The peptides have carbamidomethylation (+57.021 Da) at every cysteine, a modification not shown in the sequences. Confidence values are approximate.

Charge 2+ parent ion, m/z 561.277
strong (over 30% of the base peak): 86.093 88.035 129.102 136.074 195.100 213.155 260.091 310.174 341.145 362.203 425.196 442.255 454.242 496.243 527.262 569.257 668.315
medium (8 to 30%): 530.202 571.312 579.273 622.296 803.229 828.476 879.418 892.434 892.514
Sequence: DPQLVSGDYK
Reliability: almost certain
Runners-up: -
Molecular formula: C49H76N12O18; Calculated monoisotopic mass: 1120.5401 Da; Share of listed intensity explained: 47%; Cleavages seen: 5 of 9
Labelled peaks: L/I immonium 86.09; y1-H2O 129.10; Y immonium 136.07; y2 310.17; b3 341.15; y3 425.20; y5 569.26; y6 668.32; y8-NH3 892.43

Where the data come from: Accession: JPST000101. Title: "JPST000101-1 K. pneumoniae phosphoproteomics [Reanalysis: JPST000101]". Sampled organism(s): Klebsiella pneumoniae. Conditions of this sample: extract: phosphopeptide enrichment. The proteins underwent trypsin digestion. Mass spectrometer: TripleTOF 5600.